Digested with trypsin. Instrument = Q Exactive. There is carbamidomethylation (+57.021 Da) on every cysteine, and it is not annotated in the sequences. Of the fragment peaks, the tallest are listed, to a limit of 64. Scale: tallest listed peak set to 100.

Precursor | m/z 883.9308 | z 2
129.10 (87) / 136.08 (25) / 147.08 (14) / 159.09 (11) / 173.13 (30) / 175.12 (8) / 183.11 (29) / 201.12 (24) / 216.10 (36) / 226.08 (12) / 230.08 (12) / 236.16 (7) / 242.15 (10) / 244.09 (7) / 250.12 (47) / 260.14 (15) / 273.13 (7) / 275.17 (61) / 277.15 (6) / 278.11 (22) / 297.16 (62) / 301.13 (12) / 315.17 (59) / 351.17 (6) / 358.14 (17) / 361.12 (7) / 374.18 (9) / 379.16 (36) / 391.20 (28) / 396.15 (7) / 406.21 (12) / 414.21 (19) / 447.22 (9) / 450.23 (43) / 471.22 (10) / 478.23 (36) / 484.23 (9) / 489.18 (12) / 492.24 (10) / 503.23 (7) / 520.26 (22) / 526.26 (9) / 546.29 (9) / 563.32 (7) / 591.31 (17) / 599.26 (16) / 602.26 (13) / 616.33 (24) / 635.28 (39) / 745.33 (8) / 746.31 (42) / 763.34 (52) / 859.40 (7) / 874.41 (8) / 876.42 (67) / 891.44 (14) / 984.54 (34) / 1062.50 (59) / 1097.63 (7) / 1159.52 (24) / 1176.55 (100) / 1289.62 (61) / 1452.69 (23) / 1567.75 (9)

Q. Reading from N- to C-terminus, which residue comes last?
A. Residue: glutamine (Q).

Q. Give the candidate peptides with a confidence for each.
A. VTNYLNWIQDNMKQ, probability 99%

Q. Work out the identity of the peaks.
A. 1176.55 [y9]; 876.42 [y7]; 297.16 [b3-H2O]; 275.17 [y2]; 1289.62 [y10]; 315.17 [b3]; 1062.50 [y8]; 763.34 [y6]; 250.12 [internal NY-CO]; 450.23 [a4]; 746.31 [y6-NH3]; 635.28 [y5]; 379.16 [internal TNY]; 478.23 [b4]; 216.10 [internal TN]; 173.13 [a2]; 183.11 [b2-H2O]; 391.20 [internal NYL]; 136.08 [Imm-Y]; 1159.52 [y9-NH3]; 201.12 [b2]; 1452.69 [y11]; 520.26 [y4]; 278.11 [internal NY]; 414.21 [internal LNW]; 591.31 [b5]; 358.14 [internal QDN]; 260.14 [internal MK]; 147.08 [y1]; 891.44 [b7]; 489.18 [internal QDNM]; 406.21 [y3]; 301.13 [internal NW]; 230.08 [internal DN]; 159.09 [Imm-W]; 492.24 [internal TNYL]; 242.15 [internal IQ]; 471.22 [internal IQDN]; 874.41 [b7-NH3]; 745.33 [y6-H2O]; 273.13 [internal NW-CO]; 563.32 [a5]; 244.09 [internal QD]; 503.23 [y4-NH3]; 361.12 [internal DNM]; 859.40 [y7-NH3]; 277.15 [internal YL]